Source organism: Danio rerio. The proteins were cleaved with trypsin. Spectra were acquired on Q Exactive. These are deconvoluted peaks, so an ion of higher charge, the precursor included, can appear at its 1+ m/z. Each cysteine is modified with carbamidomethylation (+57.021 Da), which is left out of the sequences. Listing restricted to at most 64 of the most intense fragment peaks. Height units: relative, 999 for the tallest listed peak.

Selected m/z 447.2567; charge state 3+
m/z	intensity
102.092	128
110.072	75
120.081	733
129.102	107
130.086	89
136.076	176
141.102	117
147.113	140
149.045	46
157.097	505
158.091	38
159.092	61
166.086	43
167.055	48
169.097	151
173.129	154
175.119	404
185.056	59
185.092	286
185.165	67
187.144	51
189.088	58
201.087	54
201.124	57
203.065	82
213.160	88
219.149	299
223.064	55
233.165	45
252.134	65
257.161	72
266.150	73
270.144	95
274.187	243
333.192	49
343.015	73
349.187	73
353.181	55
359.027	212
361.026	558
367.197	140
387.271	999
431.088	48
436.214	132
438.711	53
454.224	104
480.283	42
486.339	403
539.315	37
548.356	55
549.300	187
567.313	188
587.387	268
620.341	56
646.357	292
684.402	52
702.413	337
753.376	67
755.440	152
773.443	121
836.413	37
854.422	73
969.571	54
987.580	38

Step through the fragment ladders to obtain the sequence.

Precursor m/z 447.2567 at 3+ works out to 1338.748 Da neutral mass.

y-ion ladder, read starting at the C-terminus, from H2O plus a proton (19.018):
y1 175.119: +156.101 = R
y2 274.187: +99.068 = V
y3 387.271: +113.084 = L/I
y4 486.339: +99.068 = V
y5 587.387: +101.048 = T
y6 702.413: +115.026 = D
y7 773.443: +71.030 = A
y9 987.580: +214.137 = maybe L/I + T; order not shown
End of the y ladder to MH+: 352.18 = an unread stretch

Reading the b ions from the N-terminus, with a proton (1.007) as the start:
b2 185.092: +184.085 = maybe P + S; order not shown
b4 353.181: +168.089 = maybe A + P; order not shown
b5 454.224: +101.043 = T
b6 567.313: +113.089 = L/I
b 753.376: +186.063 = maybe W, or A + D, or E + G; order not shown
b 854.422: +101.046 = T

Reading, N- to C-terminus: (184.085 Da)(168.089 Da)TLADTVLVR (unresolved stretches are given as masses). Any L could be I.

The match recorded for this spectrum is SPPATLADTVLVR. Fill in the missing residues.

184.085 Da is SP, whose residues add up to 184.085.
168.089 Da is PA, whose residues add up to 168.090.
Its calculated mass is 1338.751 Da, and the precursor gives 1338.748.

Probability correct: 0.99
Explained peaks: internal PA-28 at 141.102, a2 at 157.097, y1-17 at 158.091, internal PA at 169.097, internal TV-28 at 173.129, y1 at 175.119, b2 at 185.092, internal VL-28 at 185.165, internal TV at 201.124, internal VL at 213.160, internal PAT-18 at 252.134, y2-17 at 257.161, internal PPA at 266.150, internal PAT at 270.144, y2 at 274.187, b4 at 353.181, internal PPAT at 367.197, y3 at 387.271, b5-18 at 436.214, b5 at 454.224, internal PPATL at 480.283, y4 at 486.339, a6 at 539.315, b6-18 at 549.300, b6 at 567.313, y5 at 587.387, b7-18 at 620.341, y6-18 at 684.402, y6 at 702.413, b8 at 753.376, y7-18 at 755.440, y7 at 773.443, b9-18 at 836.413, b9 at 854.422, y9-18 at 969.571, y9 at 987.580